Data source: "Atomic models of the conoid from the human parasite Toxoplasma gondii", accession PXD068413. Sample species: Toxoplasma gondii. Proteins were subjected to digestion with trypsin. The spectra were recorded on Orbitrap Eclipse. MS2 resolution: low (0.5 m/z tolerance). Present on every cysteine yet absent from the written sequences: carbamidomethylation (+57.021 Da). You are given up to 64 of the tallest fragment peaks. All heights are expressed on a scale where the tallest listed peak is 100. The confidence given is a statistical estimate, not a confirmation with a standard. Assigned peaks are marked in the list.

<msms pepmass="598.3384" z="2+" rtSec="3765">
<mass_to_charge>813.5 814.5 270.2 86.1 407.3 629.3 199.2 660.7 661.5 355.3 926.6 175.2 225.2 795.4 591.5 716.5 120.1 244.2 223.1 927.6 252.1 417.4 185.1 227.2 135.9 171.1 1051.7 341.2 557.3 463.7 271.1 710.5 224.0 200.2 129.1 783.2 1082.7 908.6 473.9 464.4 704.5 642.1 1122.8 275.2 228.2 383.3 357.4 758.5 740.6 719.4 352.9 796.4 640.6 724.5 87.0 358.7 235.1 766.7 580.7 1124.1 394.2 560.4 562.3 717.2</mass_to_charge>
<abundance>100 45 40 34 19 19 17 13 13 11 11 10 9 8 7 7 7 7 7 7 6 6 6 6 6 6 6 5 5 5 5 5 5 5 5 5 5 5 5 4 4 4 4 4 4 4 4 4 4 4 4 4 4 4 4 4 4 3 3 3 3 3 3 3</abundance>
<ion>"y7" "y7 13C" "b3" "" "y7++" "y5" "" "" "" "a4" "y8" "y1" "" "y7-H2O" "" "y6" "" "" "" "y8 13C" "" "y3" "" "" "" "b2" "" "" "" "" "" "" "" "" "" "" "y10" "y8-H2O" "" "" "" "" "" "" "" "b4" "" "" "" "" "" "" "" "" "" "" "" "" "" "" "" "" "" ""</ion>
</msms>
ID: LGVLPSPDLER
Estimated confidence: secure
Modified residues: none | Elemental formula: C53H90N14O17 | Monoisotopic mass: 1194.6608 Da | Error: +1.2 ppm | Matched intensity: 51% | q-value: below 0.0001 | Taxon: Toxoplasma gondii | Residues the ladder does not order: P7-D8, L9-E10